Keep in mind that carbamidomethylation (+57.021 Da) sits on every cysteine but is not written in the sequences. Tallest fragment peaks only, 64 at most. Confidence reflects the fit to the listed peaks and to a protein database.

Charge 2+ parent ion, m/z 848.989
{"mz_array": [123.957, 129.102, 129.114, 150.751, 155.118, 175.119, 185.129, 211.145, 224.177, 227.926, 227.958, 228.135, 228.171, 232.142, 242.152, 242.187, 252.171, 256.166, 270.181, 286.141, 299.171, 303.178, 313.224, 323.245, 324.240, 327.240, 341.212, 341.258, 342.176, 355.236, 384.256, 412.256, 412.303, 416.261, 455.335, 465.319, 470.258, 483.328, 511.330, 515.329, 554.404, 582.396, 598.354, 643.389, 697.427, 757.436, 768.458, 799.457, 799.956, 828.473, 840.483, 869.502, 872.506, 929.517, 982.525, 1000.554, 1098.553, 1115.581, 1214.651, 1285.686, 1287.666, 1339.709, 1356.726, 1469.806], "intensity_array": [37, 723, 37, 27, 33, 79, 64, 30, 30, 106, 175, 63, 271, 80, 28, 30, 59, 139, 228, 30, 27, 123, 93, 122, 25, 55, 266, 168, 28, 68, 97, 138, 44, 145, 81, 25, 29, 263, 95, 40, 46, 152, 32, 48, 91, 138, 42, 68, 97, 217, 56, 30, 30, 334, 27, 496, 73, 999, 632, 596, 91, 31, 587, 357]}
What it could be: {"VKLAAVDATANQVLAGR": "firm"}
Modifications: none
Elemental formula: C73H129N23O23
Monoisotopic mass: 1695.9632 Da
Matched intensity: 76%
Residues the ladder does not order: none
Fragment assignments: 175.119 (y1 +R); 232.142 (y2 +G); 303.178 (y3 +A); 416.261 (y4 +L); 515.329 (y5 +V); 643.389 (y6 +Q); 757.436 (y7 +N); 828.473 (y8 +A); 929.517 (y9 +T); 1000.554 (y10 +A); 1115.581 (y11 +D); 1214.651 (y12 +V); 1285.686 (y13 +A); 1356.726 (y14 +A); 1469.806 (y15 +L); 799.457 (y16²⁺ +K); 228.171 (b2 +VK); 341.258 (b3 +L); 483.328 (b5 +AA); 582.396 (b6 +V); 697.427 (b7 +D); 768.458 (b8 +A); 869.502 (b9 +T); 1098.553 (y11-NH3); 1339.709 (y14-NH3); 211.145 (b2-NH3); 323.245 (b3-H2O); 465.319 (b5-H2O); 455.335 (a5); 554.404 (a6); 840.483 (precursor-NH3²⁺); 185.129 (LA internal); 228.135 (QV internal); 242.152 (AAV internal); 242.187 (KL internal); 256.166 (LAA internal); 286.141 (AVD internal); 313.224 (KLA internal); 342.176 (NQV internal); 355.236 (LAAV internal); 412.256 (QVLA internal); 129.114 (Imm-R); 799.956 (y16²⁺ 13C)

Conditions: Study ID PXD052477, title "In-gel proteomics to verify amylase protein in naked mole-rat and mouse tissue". The study covers Mus musculus and Heterocephalus glaber. Experimental condition: extract: in-gel tryptic digest. Digestion protease: trypsin. How were the spectra acquired? On Orbitrap Exploris 480, using HCD.